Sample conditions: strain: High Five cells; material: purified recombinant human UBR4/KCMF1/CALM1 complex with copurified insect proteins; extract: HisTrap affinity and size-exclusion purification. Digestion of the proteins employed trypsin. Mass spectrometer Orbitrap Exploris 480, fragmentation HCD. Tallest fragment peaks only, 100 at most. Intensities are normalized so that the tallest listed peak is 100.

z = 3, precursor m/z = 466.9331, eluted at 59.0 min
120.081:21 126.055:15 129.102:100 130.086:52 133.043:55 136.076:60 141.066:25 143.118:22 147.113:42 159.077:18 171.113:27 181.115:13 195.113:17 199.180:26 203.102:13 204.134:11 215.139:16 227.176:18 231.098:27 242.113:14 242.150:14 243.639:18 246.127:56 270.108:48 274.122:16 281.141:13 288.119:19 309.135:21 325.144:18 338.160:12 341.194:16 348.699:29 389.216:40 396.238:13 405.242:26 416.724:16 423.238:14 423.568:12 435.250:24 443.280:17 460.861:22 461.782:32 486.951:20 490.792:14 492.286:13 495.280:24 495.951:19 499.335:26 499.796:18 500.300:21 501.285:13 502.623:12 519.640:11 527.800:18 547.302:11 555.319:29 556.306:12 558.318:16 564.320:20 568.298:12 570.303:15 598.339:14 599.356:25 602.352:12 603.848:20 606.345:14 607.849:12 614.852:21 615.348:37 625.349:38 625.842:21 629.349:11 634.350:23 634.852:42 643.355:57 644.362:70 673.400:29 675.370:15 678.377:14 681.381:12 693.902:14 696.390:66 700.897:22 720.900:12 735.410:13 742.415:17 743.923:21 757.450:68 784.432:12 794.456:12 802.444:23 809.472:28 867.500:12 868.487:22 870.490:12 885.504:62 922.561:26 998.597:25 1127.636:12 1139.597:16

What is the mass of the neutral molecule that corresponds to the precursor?
A neutral mass of 1397.777 Da follows from (m/z − 1.00728) × 3.

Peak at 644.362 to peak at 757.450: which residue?
For a gap of 113.088, the match is leucine or isoleucine (L/I), with residue mass 113.084.

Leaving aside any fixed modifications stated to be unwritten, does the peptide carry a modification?
None.

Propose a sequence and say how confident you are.
LGTELQIFRGHK, 99%

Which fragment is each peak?
y1-H2O+: 129.10
y5+: 644.36
y6+: 757.45
y7+: 885.50
y11++: 643.36
y1-NH3+: 130.09
internal-GTE-H2O: 270.11
y1+: 147.11
y11-NH3++: 634.85
internal-QIF: 389.22
y9-H2O++: 555.32
b2+: 171.11
y8+: 998.60
y11-H2O++: 634.35
y7-NH3+: 868.49
a2+: 143.12
imm. F: 120.08
y8++ isotope: 500.30
y10++: 614.85
y9++: 564.32
internal-GTE: 288.12
y8++: 499.80
b10++: 558.32
y3+: 341.19
y9+: 1127.64